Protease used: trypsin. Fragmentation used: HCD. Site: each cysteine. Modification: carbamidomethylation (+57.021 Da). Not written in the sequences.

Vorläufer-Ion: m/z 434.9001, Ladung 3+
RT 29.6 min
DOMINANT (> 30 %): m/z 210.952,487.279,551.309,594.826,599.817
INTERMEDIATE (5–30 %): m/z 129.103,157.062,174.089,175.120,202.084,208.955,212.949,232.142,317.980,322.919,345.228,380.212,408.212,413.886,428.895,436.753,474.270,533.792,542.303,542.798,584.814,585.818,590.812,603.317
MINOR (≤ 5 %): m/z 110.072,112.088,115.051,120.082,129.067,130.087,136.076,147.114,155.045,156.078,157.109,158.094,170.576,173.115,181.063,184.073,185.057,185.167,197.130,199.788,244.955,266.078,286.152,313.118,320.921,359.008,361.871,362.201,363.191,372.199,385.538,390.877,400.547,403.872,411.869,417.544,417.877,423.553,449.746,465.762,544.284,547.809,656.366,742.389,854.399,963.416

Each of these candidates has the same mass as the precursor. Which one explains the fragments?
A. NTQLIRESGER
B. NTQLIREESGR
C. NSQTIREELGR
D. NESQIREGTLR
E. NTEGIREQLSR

Candidate C, NSQTIREELGR. Looking at matched b and y ions, we get 2 for A, 3 for B, 12 for C, 2 for D and 2 for E.

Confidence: 0.99
Assigned peaks: imm. R-NH3 (112.088), y1-H2O (157.109), y1-NH3 (158.094), y3^2 (173.115), a2 (174.089), y1 (175.120), b2-H2O (184.073), b2-NH3 (185.057), b2 (202.084), y2 (232.142), internal RE (286.152), b3-NH3 (313.118), y3 (345.228), y6^2 (380.212), prec-H2O^3 (428.895), y7^2 (436.753), y4 (474.270), y8^2 (487.279), y9-H2O^2 (542.303), y9-NH3^2 (542.798), y9^2 (551.309), y10-H2O^2 (585.818), y10^2 (594.826), y5 (603.317), y6-NH3 (742.389)